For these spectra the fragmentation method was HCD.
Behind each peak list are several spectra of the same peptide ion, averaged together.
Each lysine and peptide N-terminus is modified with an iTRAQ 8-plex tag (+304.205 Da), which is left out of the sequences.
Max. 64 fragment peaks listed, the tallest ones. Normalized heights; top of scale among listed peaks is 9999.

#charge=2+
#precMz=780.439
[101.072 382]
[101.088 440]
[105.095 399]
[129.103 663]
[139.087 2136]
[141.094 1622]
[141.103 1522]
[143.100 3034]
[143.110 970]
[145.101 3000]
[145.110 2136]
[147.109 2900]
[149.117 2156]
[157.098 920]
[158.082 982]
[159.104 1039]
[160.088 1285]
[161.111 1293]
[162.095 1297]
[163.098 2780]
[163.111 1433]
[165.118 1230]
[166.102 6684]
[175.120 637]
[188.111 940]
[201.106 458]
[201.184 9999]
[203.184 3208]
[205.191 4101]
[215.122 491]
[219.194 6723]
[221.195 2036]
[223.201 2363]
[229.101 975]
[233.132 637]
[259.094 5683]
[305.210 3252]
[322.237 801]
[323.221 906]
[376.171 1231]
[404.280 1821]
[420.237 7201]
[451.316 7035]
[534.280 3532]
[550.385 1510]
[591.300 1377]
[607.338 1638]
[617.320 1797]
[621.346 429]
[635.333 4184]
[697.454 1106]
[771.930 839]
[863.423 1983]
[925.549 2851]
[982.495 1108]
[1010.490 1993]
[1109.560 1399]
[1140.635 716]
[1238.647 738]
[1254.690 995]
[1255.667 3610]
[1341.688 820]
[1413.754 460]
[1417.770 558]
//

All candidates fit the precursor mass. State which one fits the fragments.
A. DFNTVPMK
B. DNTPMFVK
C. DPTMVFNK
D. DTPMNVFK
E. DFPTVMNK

DNTPMFVK, labeled B.

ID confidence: near certain
Annotation: 420.24 [b1]; 451.32 [y1]; 635.33 [b3]; 534.28 [b2]; 305.21 [intact tag]; 925.55 [y5]; 1010.49 [b6]; 863.42 [b5]; 617.32 [b3-H2O]; 607.34 [a3]; 550.39 [y2]; 1109.56 [b7]; 376.17 [int. PMF]; 982.50 [a6]; 697.45 [y3]; 771.93 [prec-NH3++]; 1140.64 [y7]